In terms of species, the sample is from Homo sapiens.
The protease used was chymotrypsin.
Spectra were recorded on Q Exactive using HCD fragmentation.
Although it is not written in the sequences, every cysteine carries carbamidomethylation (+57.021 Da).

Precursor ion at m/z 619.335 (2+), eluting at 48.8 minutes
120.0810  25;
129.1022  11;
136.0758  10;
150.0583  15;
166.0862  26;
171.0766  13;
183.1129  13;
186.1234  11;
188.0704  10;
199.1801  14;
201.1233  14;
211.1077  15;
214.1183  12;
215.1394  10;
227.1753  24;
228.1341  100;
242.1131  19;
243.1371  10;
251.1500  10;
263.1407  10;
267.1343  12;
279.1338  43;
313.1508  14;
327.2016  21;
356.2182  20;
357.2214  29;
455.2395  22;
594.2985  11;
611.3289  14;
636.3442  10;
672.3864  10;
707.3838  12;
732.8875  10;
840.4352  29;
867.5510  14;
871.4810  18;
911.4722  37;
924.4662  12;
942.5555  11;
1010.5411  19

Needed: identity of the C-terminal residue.
W, that is, tryptophan.

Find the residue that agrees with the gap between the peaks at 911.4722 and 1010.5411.
The spacing comes out at 99.0689. That corresponds to valine (V), residue mass 99.0684.

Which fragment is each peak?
{"455.2395": "y3 +HLW", "611.3289": "y5 +GV", "840.4352": "y7 +TQ", "911.4722": "y8 +A", "1010.5411": "y9 +V", "228.1341": "b2 +LN", "327.2016": "b3 +V", "211.1077": "b2-17"}

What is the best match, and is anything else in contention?
- LNVATQGVHLW (confidence 99%)

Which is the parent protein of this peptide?
WD repeat-containing protein 26 (WDR26, Q9H7D7), residues 543 to 553.

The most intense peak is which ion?
The signal at m/z 228.1341 corresponds to b2, namely the first 2 residues (LN), charge 1+.

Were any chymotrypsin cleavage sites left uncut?
Total missed: 2 (after L1 and L10).

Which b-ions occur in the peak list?
b2 and b3.